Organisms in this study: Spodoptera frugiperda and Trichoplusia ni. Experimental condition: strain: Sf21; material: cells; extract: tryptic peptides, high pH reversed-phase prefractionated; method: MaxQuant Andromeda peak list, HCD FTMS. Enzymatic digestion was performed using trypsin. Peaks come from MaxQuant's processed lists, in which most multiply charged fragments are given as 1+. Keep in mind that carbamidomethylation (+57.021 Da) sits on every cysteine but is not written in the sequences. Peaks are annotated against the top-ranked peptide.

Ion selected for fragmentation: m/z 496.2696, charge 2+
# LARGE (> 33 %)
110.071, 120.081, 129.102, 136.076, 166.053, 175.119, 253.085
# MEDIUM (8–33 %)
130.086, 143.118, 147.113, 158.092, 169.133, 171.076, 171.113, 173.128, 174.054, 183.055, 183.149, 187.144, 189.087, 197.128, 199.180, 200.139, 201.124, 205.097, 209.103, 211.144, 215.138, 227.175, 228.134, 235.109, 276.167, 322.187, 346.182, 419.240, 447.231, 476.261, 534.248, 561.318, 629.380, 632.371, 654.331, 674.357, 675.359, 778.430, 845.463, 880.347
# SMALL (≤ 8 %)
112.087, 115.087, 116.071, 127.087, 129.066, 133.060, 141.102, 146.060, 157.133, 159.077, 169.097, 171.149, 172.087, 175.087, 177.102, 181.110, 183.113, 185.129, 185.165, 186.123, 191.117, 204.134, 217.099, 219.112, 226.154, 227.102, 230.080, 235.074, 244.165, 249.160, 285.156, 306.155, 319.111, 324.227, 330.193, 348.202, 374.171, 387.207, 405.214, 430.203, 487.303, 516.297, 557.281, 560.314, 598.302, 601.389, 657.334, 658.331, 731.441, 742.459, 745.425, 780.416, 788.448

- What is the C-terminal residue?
  Arginine (R)

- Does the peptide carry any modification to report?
  None to report.

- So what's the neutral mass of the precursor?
  Neutral mass = 2 × (m/z − 1.00728) = 990.525 Da.

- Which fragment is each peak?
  {"175.12": "y1 +R", "346.18": "y3 +GN", "447.23": "y4 +T", "560.31": "y5 +L", "674.36": "y6 +N", "205.10": "b2 +FG", "158.09": "y1-17", "430.20": "y4-17", "657.33": "y6-17", "177.10": "a2", "285.16": "internal-GLN", "112.09": "immonium R-17", "120.08": "immonium F"}

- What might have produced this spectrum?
  1. FGLNLTGNR (secure, 99%)

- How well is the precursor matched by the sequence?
  The theoretical m/z is 496.2696, which gives an error of 0.0 ppm.

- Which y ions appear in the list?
  y1, y3, y4, y5 and y6.

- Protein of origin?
  Nuclear cap-binding protein subunit 3 (LOC118266595, A0A9R0D0F9, Spodoptera frugiperda), residues 60 to 68 (not unique: other genes encoding it, 1).